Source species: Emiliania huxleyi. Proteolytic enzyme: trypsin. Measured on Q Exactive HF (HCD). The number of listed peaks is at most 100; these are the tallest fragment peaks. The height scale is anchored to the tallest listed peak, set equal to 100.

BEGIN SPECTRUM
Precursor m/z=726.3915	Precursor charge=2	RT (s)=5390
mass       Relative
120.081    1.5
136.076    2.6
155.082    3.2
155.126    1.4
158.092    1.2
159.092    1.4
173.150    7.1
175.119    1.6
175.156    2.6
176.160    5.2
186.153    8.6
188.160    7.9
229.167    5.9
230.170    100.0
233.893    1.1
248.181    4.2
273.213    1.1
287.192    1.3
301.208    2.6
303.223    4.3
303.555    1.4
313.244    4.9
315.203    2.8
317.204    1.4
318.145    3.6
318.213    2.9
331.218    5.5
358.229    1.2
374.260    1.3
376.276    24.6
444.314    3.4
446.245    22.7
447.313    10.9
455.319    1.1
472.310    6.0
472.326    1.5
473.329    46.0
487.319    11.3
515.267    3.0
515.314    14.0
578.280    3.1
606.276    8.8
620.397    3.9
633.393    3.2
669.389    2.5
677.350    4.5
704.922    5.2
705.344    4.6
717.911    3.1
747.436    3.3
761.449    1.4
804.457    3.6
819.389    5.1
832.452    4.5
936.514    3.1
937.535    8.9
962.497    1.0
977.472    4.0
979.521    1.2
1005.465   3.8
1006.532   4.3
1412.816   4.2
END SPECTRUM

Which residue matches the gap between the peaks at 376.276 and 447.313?
The difference is 71.037, which corresponds to alanine (A), residue mass 71.037.

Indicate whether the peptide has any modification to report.
Yes. The peptide carries the following: a TMT 6/10/11-plex tag on the N-terminus, carbamidomethylation on C3 and a TMT 6/10/11-plex tag on K8.

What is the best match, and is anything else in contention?
(tmt)-TDC(cam)VNWAK(tmt) [confident, 99%]

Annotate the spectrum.
376.276 y1, 447.313 y2, 633.393 y3, 747.436 y4, 1006.532 y6, 331.218 b1, 446.245 b2, 606.276 b3, 705.344 b4, 819.389 b5, 1005.465 b6, 303.223 a1, 578.280 a3, 677.350 a4, 977.472 a6, 159.092 Imm-W, 230.170 whole tag

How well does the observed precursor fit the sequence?
The m/z should be 726.3895 in theory, so the error is +2.8 ppm.

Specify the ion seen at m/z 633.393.
The peak at m/z 633.393 is the ion y3, which here means the last 3 residues (WAK), charge 1+.

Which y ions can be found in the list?
y1, y2, y3, y4 and y6.

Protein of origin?
ShKT domain-containing protein (EMIHUDRAFT_420487, R1BY47), residues 25 to 32.